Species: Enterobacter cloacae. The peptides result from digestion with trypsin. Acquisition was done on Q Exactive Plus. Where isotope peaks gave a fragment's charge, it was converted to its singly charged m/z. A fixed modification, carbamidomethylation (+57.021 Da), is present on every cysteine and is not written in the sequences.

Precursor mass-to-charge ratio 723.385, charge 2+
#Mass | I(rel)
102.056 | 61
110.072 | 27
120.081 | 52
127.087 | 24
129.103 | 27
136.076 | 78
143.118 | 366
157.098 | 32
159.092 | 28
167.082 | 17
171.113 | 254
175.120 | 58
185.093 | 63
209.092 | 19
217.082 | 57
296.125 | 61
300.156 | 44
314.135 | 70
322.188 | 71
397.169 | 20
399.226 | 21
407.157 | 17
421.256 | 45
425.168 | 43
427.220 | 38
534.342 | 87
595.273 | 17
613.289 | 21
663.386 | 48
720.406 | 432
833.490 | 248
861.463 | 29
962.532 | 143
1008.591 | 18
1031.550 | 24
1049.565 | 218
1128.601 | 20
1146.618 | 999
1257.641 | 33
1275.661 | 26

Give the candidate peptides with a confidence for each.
{"GIEPSELGELVFR": "secure"}

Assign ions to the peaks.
{"175.120": "y1", "322.188": "y2", "421.256": "y3", "534.342": "y4", "663.386": "y5", "720.406": "y6", "833.490": "y7", "962.532": "y8", "1049.565": "y9", "1146.618": "y10", "1275.661": "y11", "171.113": "b2", "300.156": "b3", "613.289": "b6", "1031.550": "y9-H2O", "1128.601": "y10-H2O", "1257.641": "y11-H2O", "595.273": "b6-H2O", "143.118": "a2", "157.098": "int. PS-CO", "167.082": "int. PS-H2O", "185.093": "int. PS", "217.082": "int. SE", "296.125": "int. EPS-H2O", "314.135": "int. EPS", "399.226": "int. GELV", "427.220": "int. IEPS", "102.056": "E immonium", "120.081": "F immonium"}